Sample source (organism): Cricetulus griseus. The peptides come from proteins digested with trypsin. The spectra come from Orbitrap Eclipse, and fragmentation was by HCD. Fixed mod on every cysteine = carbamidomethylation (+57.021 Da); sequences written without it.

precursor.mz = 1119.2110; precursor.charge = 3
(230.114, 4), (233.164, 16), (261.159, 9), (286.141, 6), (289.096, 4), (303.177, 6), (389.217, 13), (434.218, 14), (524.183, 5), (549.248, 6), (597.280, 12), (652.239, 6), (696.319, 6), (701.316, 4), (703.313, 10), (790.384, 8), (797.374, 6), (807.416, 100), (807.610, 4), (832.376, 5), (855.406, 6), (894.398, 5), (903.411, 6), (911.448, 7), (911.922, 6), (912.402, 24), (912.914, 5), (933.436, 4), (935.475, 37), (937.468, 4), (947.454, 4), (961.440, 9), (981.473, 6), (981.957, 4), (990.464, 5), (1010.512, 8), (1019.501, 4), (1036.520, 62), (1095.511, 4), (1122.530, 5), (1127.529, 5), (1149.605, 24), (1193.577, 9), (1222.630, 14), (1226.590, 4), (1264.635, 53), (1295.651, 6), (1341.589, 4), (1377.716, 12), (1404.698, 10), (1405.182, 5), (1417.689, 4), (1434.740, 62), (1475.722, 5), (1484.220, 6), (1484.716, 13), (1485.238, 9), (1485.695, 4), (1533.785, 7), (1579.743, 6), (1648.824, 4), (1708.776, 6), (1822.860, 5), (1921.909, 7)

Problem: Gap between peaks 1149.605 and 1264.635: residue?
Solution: The match is aspartate (D): gap 115.030, residue mass 115.027.

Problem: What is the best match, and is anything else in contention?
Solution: FLQCFTDPLAKEEENVGIDITQPLYMQR (confidence 0.99)

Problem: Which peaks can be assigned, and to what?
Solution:
230.114 TQ internal
233.164 a2+
261.159 b2+
286.141 GID internal
289.096 QC internal
303.177 y2+
389.217 b3+
434.218 y3+
524.183 CFTD internal
549.248 b4+
597.280 y4+
696.319 b5+
790.384 b13++
797.374 b6+
807.416 y6+
903.411 b15-NH3++
911.922 b15++
912.402 b7+
935.475 y7+
961.440 b16++
1019.501 y8-NH3+
1036.520 y8+
1095.511 b19-NH3++
1122.530 b9+
1149.605 y9+
1193.577 b10+
1222.630 y21++
1264.635 y10+
1377.716 y11+
1417.689 y12-NH3+
1434.740 y12+
1475.722 y25-NH3++
1484.220 y25++
1484.716 y25++ iso1
1533.785 y13+
1579.743 b13+
1708.776 b14+
1822.860 b15+
1921.909 b16+

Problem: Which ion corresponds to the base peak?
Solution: The ion y6+ gives the peak at m/z 807.416; it corresponds to the last 6 residues (PLYMQR), charge 1+.

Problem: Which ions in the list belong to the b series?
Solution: b2, b3, b4, b5, b6, b7, b9, b10, b13, b14, b15 and b16.